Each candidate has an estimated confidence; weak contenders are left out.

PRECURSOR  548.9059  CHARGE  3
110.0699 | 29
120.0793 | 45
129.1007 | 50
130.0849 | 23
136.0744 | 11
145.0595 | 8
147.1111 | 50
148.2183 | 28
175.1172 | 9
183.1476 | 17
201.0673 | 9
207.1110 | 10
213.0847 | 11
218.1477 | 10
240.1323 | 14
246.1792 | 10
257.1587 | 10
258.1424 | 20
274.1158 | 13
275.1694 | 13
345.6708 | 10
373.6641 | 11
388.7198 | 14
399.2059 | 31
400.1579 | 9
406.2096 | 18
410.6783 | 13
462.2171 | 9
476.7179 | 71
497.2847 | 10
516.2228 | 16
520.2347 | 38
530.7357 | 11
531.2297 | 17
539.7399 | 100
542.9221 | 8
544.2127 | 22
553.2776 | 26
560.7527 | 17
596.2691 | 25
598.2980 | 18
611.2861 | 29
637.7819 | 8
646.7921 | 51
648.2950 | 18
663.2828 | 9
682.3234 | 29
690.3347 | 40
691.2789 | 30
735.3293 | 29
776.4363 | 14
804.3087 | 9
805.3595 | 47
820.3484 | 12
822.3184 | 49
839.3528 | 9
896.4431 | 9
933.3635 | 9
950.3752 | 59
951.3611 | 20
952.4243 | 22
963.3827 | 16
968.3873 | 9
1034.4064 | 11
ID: RNQPDAC[+125.0477]SWEDAK [0.99]
Modifications: N-ethylmaleimide on C7; Molecular formula: C68H101N21O25S; Precursor mass error: -2.4 ppm; Explained intensity: 21%; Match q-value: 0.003; Neutral mass: 1643.696 Da; Order taken from the database: R1-Q3, P4-D5, E10-D11
Identified fragments: 129.1007 y(1)-H2O, 130.0849 y(1)-NH3, 147.1111 y(1), 218.1477 y(2), 399.2059 b(3), 462.2171 y(4), 611.2861 b(5), 648.2950 y(5), 682.3234 b(6), 735.3293 y(6), 963.3827 y(7), 1034.4064 y(8)

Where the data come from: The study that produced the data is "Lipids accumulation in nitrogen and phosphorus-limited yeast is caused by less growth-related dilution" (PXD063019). The study covers Yarrowia lipolytica and Rhodotorula toruloides. The enzyme used for digestion was trypsin. Frag. method: HCD.